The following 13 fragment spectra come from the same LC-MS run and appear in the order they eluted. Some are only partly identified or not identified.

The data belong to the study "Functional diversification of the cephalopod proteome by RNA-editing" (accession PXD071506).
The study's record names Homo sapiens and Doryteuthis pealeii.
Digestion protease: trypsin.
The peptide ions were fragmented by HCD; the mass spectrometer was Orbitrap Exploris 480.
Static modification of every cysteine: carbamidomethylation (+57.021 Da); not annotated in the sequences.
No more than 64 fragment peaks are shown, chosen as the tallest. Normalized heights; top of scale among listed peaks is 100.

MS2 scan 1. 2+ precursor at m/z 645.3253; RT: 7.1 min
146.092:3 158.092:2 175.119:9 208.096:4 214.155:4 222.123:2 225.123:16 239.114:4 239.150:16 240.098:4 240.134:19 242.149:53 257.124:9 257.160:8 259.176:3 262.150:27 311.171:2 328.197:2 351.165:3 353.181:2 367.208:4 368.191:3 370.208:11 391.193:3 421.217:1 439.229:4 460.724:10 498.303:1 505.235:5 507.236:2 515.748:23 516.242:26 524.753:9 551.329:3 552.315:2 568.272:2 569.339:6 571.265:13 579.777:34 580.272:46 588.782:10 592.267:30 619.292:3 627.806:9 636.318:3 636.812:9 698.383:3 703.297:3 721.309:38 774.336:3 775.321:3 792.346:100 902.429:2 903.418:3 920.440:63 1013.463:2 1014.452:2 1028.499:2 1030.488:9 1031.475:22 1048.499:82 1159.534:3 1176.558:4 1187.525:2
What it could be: {"IQQKAESNESR": "firm"}
Theoretical neutral mass: 1288.6371 Da
Bond coverage: 10 of 10
Protein: Synaptosomal-associated protein (Q8T3S4)
Matched peaks:
175.119 y1 +R
262.150 y2 +S
391.193 y3 +E
505.235 y4 +N
592.267 y5 +S
721.309 y6 +E
792.346 y7 +A
920.440 y8 +K
460.724 y8++
1048.499 y9 +Q
524.753 y9++
1176.558 y10 +Q
588.782 y10++
242.149 b2 +IQ
370.208 b3 +Q
498.303 b4 +K
569.339 b5 +A
698.383 b6 +E
1028.499 b9 +SNE
158.092 y1-NH3
703.297 y6-H2O
774.336 y7-H2O
775.321 y7-NH3
902.429 y8-H2O
903.418 y8-NH3
1030.488 y9-H2O
1031.475 y9-NH3
515.748 y9-H2O++
516.242 y9-NH3++
1159.534 y10-NH3
579.777 y10-H2O++
580.272 y10-NH3++
225.123 b2-NH3
353.181 b3-NH3
551.329 b5-H2O
552.315 b5-NH3
214.155 a2
636.318 prec-H2O++
636.812 prec-NH3++
257.124 int. QQ
257.160 int. QK
328.197 int. QKA

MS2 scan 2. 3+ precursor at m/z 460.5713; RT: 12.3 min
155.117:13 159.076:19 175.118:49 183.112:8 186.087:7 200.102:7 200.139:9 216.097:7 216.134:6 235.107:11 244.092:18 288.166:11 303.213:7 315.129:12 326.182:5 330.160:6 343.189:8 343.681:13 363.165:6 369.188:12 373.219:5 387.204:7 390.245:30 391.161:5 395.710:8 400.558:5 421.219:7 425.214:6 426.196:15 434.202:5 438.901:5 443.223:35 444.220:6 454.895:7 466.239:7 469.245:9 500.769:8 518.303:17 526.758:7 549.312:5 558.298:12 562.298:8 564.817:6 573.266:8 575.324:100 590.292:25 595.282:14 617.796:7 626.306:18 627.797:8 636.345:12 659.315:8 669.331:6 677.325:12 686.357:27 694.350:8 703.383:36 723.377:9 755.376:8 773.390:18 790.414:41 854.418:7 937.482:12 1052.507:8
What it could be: {"KSKSMDLGSSPSR": "tentative"}
Matched peaks:
175.118 y1 +R
590.292 y6
703.383 y7 +L
626.306 y12++
216.134 b2 +KS
562.298 b5 +KSM
677.325 b6 +D
790.414 b7 +L
395.710 b7++
573.266 y6-NH3
686.357 y7-NH3
343.189 y7-H2O++
343.681 y7-NH3++
617.796 y12-NH3++
659.315 b6-H2O
330.160 b6-H2O++
773.390 b7-NH3
387.204 b7-NH3++
454.895 prec-NH3+++
Likely also present: KANSQMKEYQR, 3+, precursor 461.57. Ions: b2 200.139, y3 466.239, y4 595.282, y5 723.377, y6 854.418

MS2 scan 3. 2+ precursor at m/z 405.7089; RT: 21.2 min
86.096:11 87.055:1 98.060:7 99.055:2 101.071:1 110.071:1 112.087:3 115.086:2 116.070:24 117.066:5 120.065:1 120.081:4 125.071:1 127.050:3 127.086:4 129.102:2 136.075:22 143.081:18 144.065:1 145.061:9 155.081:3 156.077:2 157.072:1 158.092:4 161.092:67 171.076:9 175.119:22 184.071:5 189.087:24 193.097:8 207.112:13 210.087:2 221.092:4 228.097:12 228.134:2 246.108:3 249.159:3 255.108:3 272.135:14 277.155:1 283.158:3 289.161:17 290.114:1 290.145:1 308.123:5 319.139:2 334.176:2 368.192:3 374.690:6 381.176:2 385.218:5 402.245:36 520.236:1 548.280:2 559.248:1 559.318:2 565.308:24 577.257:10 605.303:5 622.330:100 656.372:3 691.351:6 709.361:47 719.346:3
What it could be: {"TSGYINR": "firm"}
Theoretical neutral mass: 809.4032 Da
Bond coverage: 6 of 6
Matched peaks:
175.119 y1 +R
289.161 y2 +N
402.245 y3 +I
565.308 y4 +Y
283.158 y4++
622.330 y5 +G
709.361 y6 +S
189.087 b2 +TS
246.108 b3 +G
158.092 y1-NH3
272.135 y2-NH3
385.218 y3-NH3
548.280 y4-NH3
605.303 y5-NH3
691.351 y6-H2O
171.076 b2-H2O
228.097 b3-H2O
161.092 a2
117.066 int. SG-CO
127.050 int. SG-H2O
145.061 int. SG
193.097 int. GY-CO
221.092 int. GY
228.134 int. IN
249.159 int. YI-CO
277.155 int. YI
290.114 int. SGY-H2O
308.123 int. SGY
334.176 int. GYI
86.096 imm. L/I
87.055 imm. N
112.087 imm. R-NH3
136.075 imm. Y

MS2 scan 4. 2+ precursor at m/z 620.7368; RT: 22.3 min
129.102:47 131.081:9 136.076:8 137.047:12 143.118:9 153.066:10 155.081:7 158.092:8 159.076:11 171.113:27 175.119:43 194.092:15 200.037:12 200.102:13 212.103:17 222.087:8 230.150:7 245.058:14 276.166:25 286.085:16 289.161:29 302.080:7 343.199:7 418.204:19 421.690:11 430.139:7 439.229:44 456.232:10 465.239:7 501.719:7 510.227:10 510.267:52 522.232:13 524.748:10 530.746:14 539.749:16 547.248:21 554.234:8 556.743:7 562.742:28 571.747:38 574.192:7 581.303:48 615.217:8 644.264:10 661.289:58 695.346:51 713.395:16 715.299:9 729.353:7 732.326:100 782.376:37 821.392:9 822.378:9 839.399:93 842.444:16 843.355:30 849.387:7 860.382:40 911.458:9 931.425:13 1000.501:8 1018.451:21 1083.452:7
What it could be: {"SS[+79.9663]M[+15.9949]GSNAAYTR": "fair", "S[+79.9663]SM[+15.9949]GSNAAYTR": "speculative"}
The site of the modification is ambiguous.
Matched peaks (best match):
175.119 y1 +R
276.166 y2 +T
439.229 y3 +Y
510.267 y4 +A
581.303 y5 +A
695.346 y6 +N
782.376 y7 +S
839.399 y8 +G
158.092 y1-NH3
821.392 y8-H2O
822.378 y8-NH3
571.747 prec-H3PO4++
136.076 imm. Y

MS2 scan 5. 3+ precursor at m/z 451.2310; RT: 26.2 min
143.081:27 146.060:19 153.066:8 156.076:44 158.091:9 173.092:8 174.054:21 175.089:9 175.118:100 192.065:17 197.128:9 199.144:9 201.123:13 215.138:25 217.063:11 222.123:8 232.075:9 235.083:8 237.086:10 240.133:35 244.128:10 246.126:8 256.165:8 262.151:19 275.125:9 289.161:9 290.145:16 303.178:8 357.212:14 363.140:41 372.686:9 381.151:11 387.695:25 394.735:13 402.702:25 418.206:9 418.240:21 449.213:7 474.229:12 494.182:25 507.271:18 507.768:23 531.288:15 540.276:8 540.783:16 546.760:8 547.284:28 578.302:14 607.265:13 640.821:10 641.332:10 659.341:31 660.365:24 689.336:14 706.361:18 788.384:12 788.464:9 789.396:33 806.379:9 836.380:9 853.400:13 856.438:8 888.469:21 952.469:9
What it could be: {"AAEKVM[+15.9949]QQFQR": "firm"}
Theoretical neutral mass: 1350.6714 Da
Bond coverage: 9 of 10
Protein: Amyloid-beta precursor-like protein (Q06BR2)
Matched peaks:
175.118 y1 +R
303.178 y2 +Q
578.302 y4 +QF
706.361 y5 +Q
853.400 y6 +M[+15.9949]
952.469 y7 +V
540.783 y8++ +K
640.821 y10++ +AE
143.081 b2 +AA
387.695 b7++
158.091 y1-NH3
689.336 y5-NH3
789.396 y6-CH4SO
836.380 y6-NH3
888.469 y7-CH4SO
244.128 a3
357.212 int. EKV

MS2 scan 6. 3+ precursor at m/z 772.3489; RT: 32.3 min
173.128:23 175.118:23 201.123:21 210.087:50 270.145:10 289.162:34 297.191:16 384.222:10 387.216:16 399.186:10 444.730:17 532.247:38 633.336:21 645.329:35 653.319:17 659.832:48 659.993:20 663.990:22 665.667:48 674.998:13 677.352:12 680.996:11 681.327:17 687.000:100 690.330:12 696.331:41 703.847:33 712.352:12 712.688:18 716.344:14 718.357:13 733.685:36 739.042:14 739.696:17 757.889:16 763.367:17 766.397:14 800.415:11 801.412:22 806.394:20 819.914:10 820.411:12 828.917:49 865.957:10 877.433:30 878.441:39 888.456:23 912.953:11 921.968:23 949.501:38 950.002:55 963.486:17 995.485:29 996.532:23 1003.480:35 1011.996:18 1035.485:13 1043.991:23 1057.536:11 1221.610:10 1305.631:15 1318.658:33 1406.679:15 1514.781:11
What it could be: {"AS[+79.9663]SM[+15.9949]SVLHTSSKDDKLNENR": "tentative", "ASS[+79.9663]M[+15.9949]SVLHTSSKDDKLNENR": "tentative"}
The site of the modification is ambiguous.
Protein: Isoform 4 of Kinesin light chain (P46825-4)
Matched peaks (best match):
175.118 y1 +R
289.162 y2 +N
532.247 y4 +NE
645.329 y5 +L
387.216 y6++ +K
888.456 y7 +D
444.730 y7++
1003.480 y8 +D
1305.631 y11 +SSK
653.319 y11++
1406.679 y12 +T
703.847 y12++
828.917 y14++ +LH
921.968 y16++ +SV
995.485 y17++ +M[+15.9949]
663.990 y17+++
763.367 y13-H2O++
819.914 y14-H2O++
820.411 y14-NH3++
963.486 y17-CH4SO++
739.696 prec-H3PO4+++

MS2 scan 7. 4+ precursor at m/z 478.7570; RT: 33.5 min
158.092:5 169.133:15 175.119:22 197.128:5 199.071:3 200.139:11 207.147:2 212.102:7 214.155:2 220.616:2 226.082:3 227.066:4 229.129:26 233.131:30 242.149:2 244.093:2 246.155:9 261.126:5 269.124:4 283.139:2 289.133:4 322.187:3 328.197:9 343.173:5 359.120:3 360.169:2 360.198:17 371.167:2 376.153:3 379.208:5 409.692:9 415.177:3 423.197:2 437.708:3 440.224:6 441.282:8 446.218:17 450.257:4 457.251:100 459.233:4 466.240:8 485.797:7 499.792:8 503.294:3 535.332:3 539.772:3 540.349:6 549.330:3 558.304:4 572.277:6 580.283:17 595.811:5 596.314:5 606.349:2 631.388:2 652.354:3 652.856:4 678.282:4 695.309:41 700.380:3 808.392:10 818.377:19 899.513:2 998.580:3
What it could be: {"AKQIVCKAVVNEDPNAR": "firm"}
Theoretical neutral mass: 1910.9996 Da
Bond coverage: 14 of 16
Protein: Kinesin-like protein unc-104 (B6RJZ4)
Matched peaks:
175.119 y1 +R
246.155 y2 +A
360.198 y3 +N
457.251 y4 +P
229.129 y4++
572.277 y5 +D
200.139 b2 +AK
328.197 b3 +Q
441.282 b4 +I
540.349 b5 +V
700.380 b6 +C
899.513 b8 +KA
450.257 b8++
998.580 b9 +V
499.792 b9++
549.330 b10++ +V
606.349 b11++ +N
158.092 y1-NH3
343.173 y3-NH3
440.224 y4-NH3
220.616 y4-NH3++
212.102 int. PN
214.155 int. QI-CO
226.082 int. NE-H2O
242.149 int. QI
244.093 int. NE
283.139 int. PNA
289.133 int. CK
359.120 int. NED
360.169 int. CKA

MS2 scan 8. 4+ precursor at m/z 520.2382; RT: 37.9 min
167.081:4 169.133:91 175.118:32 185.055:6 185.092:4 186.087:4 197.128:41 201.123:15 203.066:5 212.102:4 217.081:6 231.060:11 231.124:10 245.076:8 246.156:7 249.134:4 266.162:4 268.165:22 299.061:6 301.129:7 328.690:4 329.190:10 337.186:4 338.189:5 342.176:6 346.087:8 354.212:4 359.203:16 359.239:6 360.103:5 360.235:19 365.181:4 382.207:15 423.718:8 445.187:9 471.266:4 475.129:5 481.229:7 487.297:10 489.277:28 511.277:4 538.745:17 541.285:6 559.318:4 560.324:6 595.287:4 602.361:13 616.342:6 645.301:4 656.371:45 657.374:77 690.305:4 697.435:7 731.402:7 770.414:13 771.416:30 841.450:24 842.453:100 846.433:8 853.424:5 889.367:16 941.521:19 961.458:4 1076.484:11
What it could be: not identified

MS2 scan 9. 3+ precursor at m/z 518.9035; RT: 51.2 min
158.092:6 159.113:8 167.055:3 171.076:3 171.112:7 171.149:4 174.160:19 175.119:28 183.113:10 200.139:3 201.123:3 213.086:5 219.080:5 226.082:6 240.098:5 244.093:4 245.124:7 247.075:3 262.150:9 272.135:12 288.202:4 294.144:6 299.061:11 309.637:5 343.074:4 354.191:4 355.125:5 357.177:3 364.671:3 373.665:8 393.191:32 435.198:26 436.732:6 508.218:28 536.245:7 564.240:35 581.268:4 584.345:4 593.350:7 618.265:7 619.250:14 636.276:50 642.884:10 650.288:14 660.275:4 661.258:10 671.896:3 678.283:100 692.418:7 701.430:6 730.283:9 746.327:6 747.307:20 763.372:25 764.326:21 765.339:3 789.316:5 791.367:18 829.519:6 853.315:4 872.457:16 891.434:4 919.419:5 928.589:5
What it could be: {"RDYENLQQDMSR": "firm"}
Theoretical neutral mass: 1553.6893 Da
Bond coverage: 10 of 11
Protein: Kinesin heavy chain (P21613)
Matched peaks:
175.119 y1 +R
262.150 y2 +S
393.191 y3 +M
508.218 y4 +D
636.276 y5 +Q
272.135 b2 +RD
435.198 b3 +Y
564.240 b4 +E
678.283 b5 +N
791.367 b6 +L
919.419 b7 +Q
158.092 y1-NH3
245.124 y2-NH3
618.265 y5-H2O
619.250 y5-NH3
309.637 y5-H2O++
746.327 y6-H2O
747.307 y6-NH3
373.665 y6-H2O++
660.275 b5-H2O
661.258 b5-NH3
536.245 a4
650.288 a5
763.372 a6
891.434 a7
219.080 int. MS
226.082 int. EN-H2O
244.093 int. EN
247.075 int. DM
357.177 int. ENL

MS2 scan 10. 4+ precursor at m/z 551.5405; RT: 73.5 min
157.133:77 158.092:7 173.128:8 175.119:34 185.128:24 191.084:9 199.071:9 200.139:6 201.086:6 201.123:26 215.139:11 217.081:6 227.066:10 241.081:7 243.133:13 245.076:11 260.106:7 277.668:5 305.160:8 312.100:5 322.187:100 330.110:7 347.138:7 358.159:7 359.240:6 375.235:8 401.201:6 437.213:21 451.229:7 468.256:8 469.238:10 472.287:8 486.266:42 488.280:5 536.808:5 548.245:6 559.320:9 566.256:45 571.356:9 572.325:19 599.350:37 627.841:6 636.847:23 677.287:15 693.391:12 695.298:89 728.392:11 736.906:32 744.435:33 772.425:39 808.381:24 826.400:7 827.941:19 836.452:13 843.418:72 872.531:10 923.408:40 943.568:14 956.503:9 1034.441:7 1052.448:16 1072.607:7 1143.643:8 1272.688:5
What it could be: {"AIESMQASLEAEAKGKAEALR": "firm"}
Theoretical neutral mass: 2202.1314 Da
Bond coverage: 16 of 20
Matched peaks:
175.119 y1 +R
359.240 y3 +AL
488.280 y4 +E
559.320 y5 +A
744.435 y7 +GK
872.531 y8 +K
943.568 y9 +A
472.287 y9++
1072.607 y10 +E
536.808 y10++
1143.643 y11 +A
572.325 y11++
1272.688 y12 +E
636.847 y12++
693.391 y13++ +L
736.906 y14++ +S
772.425 y15++ +A
836.452 y16++ +Q
185.128 b2 +AI
401.201 b4 +ES
158.092 y1-NH3
627.841 y12-H2O++
728.392 y14-NH3++
827.941 y16-NH3++
157.133 a2
347.138 int. SMQ

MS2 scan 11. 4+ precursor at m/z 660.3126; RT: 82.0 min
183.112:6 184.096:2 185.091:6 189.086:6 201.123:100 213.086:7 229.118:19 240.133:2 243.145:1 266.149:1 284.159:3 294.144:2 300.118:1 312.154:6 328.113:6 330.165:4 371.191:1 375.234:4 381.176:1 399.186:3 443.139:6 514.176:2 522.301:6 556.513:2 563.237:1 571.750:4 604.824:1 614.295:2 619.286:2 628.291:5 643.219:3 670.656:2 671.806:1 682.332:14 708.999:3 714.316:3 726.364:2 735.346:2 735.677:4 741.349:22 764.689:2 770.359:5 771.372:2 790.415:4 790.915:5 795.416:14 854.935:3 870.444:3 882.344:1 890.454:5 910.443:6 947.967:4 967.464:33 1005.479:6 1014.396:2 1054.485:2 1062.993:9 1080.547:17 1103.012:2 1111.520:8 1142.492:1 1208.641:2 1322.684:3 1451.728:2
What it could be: {"DLTSPDDDAEKENKLGDICFSLR": "firm"}
Theoretical neutral mass: 2637.2228 Da
Bond coverage: 19 of 22
Matched peaks:
375.234 y3 +SLR
522.301 y4 +F
682.332 y5 +C
795.416 y6 +I
910.443 y7 +D
967.464 y8 +G
1080.547 y9 +L
1208.641 y10 +K
604.824 y10++
1322.684 y11 +N
1451.728 y12 +E
726.364 y12++
790.415 y13++ +K
854.935 y14++ +E
890.454 y15++ +A
947.967 y16++ +D
1005.479 y17++ +D
670.656 y17+++
1062.993 y18++ +D
708.999 y18+++
1111.520 y19++ +P
741.349 y19+++
770.359 y20+++ +S
229.118 b2 +DL
330.165 b3 +T
1054.485 y18-NH3++
1103.012 y19-NH3++
312.154 b3-H2O
399.186 b4-H2O
201.123 a2
185.091 int. SP
189.086 int. TS
213.086 int. PD
243.145 int. NK
300.118 int. SPD
328.113 int. PDD
443.139 int. PDDD
514.176 int. PDDDA
643.219 int. PDDDAE
790.915 y13++ 13C

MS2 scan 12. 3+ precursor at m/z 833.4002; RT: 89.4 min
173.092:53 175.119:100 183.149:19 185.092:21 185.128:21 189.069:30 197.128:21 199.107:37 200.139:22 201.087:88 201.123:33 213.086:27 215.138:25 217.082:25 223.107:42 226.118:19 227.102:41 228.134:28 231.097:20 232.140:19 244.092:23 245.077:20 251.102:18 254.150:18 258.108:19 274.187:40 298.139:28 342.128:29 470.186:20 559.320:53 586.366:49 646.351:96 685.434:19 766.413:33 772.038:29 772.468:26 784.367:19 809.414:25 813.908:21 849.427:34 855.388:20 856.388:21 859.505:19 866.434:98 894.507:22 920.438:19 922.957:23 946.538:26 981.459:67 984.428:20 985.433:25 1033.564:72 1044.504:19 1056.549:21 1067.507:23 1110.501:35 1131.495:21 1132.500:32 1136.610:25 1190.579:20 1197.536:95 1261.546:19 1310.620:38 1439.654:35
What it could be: {"[+42.0106]-AAPEDQFAGM[+15.9949]SAQELKYLTVDR": "good"}
Theoretical neutral mass: 2497.1795 Da
Bond coverage: 8 of 21
Protein: Non-muscle myosin II heavy chain (Q8SWQ7)
Matched peaks:
175.119 y1 +R
766.413 y6
894.507 y7 +K
813.908 y14++
849.427 y15++ +A
922.957 y16++ +F
1044.504 y18++ +DQ
772.038 y20+++ +PE
185.092 b2 +[+42.0106]-AA
254.150 a3

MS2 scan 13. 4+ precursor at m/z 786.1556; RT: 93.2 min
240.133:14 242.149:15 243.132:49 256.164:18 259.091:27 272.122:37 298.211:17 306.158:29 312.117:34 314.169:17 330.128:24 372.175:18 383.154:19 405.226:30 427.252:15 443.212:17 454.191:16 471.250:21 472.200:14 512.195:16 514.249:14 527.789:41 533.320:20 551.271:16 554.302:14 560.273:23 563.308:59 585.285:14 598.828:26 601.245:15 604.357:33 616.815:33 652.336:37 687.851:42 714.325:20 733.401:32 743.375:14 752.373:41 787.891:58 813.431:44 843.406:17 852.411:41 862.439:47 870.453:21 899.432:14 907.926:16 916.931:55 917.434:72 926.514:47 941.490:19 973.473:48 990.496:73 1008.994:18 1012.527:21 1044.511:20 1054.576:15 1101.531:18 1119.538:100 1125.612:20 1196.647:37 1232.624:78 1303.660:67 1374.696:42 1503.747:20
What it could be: {"LALEKEELQAALEEAEAALEQEEAKVMR": "firm"}
Theoretical neutral mass: 3140.5911 Da
Bond coverage: 22 of 27
Protein: Myosin heavy chain isoform C (MYH, G4V4Y8)
Matched peaks:
306.158 y2 +MR
405.226 y3 +V
533.320 y4 +K
604.357 y5 +A
733.401 y6 +E
862.439 y7 +E
990.496 y8 +Q
1119.538 y9 +E
560.273 y9++
1232.624 y10 +L
616.815 y10++
1303.660 y11 +A
652.336 y11++
1374.696 y12 +A
687.851 y12++
1503.747 y13 +E
752.373 y13++
787.891 y14++ +A
852.411 y15++ +E
916.931 y16++ +E
973.473 y17++ +L
1008.994 y18++ +A
1044.511 y19++ +A
298.211 b3 +LAL
427.252 b4 +E
813.431 b7 +KEE
926.514 b8 +L
1054.576 b9 +Q
527.789 b9++
1125.612 b10 +A
563.308 b10++
1196.647 b11 +A
598.828 b11++
1101.531 y9-H2O
551.271 y9-H2O++
743.375 y13-H2O++
843.406 y15-H2O++
907.926 y16-H2O++
554.302 b10-H2O++
242.149 int. LQ
243.132 int. LE
256.164 int. AAL
259.091 int. EE
272.122 int. AEA
312.117 int. EEA-H2O
314.169 int. ALE
330.128 int. EEA
372.175 int. EEL
443.212 int. ALEE
917.434 y16++ 13C